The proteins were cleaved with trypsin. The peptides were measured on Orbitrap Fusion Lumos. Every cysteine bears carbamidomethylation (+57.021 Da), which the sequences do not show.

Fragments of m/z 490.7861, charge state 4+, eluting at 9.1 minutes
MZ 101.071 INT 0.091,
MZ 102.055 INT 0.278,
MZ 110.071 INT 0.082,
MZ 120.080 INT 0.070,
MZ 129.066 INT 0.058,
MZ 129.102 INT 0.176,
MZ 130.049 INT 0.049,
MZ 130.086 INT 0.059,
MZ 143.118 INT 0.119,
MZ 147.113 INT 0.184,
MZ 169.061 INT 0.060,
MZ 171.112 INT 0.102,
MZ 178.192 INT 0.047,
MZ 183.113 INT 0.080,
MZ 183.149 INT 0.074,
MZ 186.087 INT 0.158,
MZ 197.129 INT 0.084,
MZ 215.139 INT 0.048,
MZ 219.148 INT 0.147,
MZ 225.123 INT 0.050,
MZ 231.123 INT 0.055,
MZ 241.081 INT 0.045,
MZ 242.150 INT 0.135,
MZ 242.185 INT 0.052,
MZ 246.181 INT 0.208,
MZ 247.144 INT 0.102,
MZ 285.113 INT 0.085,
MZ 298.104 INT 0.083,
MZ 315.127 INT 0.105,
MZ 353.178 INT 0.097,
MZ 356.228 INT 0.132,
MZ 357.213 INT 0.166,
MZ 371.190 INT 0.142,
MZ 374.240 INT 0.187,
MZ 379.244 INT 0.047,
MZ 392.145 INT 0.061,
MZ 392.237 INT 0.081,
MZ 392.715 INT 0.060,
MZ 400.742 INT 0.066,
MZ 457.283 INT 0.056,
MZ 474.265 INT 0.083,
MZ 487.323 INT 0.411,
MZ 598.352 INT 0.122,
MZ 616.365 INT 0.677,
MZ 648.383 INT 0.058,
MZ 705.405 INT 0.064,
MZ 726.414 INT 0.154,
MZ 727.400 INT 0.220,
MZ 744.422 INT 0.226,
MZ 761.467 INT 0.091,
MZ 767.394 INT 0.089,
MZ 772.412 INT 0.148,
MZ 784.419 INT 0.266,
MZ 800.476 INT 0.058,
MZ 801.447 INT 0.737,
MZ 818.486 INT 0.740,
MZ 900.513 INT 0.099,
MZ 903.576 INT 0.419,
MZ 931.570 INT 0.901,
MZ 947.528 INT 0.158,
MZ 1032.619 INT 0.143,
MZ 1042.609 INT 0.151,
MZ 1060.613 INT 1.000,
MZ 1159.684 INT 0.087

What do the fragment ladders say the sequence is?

The precursor appears at m/z 490.7861 with charge 4+; its neutral mass is 1959.115 Da.

y series from the C-terminal end, starting value H2O + H+ (19.018):
y1 147.113: +128.095 = K
y2 246.181: +99.068 = V
y3 374.240: +128.059 = Q
y4 487.323: +113.083 = L/I
y5 616.365: +129.042 = E
y6 744.422: +128.057 = Q
y7 801.447: +57.025 = G
y8 900.513: +99.066 = V
What remains between the final y ion and the whole peptide (MH+)? 1059.61 = a gap (residues unknown)

b ladder as read from the N-terminus, with a proton (1.007) as the base:
b2 242.185: +241.178 = a gap consistent with K + L/I
b3 379.244: +137.059 = H
b? 648.383: +269.139 = a gap (residues unknown)
b? 761.467: +113.084 = L/I
b? 818.486: +57.019 = G
b? 931.570: +113.084 = L/I
b? 1060.613: +129.043 = E
b? 1159.684: +99.071 = V

Putting the steps together: {241.178}H{269.139}LGLEVGQELQVK. This is not a full sequence. Read L as L or I.

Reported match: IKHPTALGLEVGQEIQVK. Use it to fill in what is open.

IK accounts for the 241.178 gap (calc. 241.179).
PTA accounts for the 269.139 gap (calc. 269.138).
Calculated mass 1959.115 Da; observed 1959.115 Da.

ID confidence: confident
Matched peaks: 147.11 -> y1 +K; 246.18 -> y2 +V; 374.24 -> y3 +Q; 487.32 -> y4 +I; 616.37 -> y5 +E; 744.42 -> y6 +Q; 801.45 -> y7 +G; 900.51 -> y8 +V; 242.19 -> b2 +IK; 379.24 -> b3 +H; 648.38 -> b6 +PTA; 761.47 -> b7 +L; 818.49 -> b8 +G; 931.57 -> b9 +L; 1060.61 -> b10 +E; 1159.68 -> b11 +V; 129.10 -> y1-H2O; 130.09 -> y1-NH3; 356.23 -> y3-H2O; 357.21 -> y3-NH3; 598.35 -> y5-H2O; 726.41 -> y6-H2O; 727.40 -> y6-NH3; 784.42 -> y7-NH3; 392.72 -> y7-NH3 2+; 800.48 -> b8-H2O; 400.74 -> b8-H2O 2+; 457.28 -> b9-H2O 2+; 1042.61 -> b10-H2O; 903.58 -> a9; 1032.62 -> a10; 143.12 -> int. LG-CO; 171.11 -> int. LG; 186.09 -> int. GQ; 242.15 -> int. IQ; 315.13 -> int. GQE; 371.19 -> int. QEI; 101.07 -> immonium Q; 102.06 -> immonium E; 110.07 -> immonium H